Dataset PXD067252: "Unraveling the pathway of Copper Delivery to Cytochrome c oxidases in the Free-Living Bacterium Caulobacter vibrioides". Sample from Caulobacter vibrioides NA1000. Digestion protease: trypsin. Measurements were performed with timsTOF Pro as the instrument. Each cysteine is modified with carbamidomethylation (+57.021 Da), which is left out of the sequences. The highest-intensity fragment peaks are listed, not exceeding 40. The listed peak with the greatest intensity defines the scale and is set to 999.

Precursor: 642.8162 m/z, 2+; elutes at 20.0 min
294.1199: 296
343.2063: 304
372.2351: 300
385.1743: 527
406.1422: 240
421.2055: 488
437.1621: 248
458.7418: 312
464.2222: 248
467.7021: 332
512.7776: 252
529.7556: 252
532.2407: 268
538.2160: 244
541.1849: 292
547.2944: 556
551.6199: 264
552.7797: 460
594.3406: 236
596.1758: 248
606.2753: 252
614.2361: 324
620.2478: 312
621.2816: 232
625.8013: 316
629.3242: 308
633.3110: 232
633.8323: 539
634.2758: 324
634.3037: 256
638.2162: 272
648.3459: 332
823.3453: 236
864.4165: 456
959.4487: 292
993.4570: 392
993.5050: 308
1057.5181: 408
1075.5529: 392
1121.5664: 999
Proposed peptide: YKETDTGFPAR, firm, 99%
Modified residues: none
Precursor mass error: +2.5 ppm
Explained intensity: 23%
Backbone bonds with an ion: 5 of 10
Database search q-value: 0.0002
Protein match: Zinc metalloprotease (CCNA_01955, A0A0H3C7U4)
Position in protein: 275-285
Organism: Caulobacter vibrioides
Measured neutral mass: 1283.618 Da
Peak assignments: 343.2063 y3, 421.2055 b3, 547.2944 y5, 620.2478 b5-NH3, 634.3037 prec-NH3 2+, 648.3459 y6, 864.4165 y8, 993.4570 y9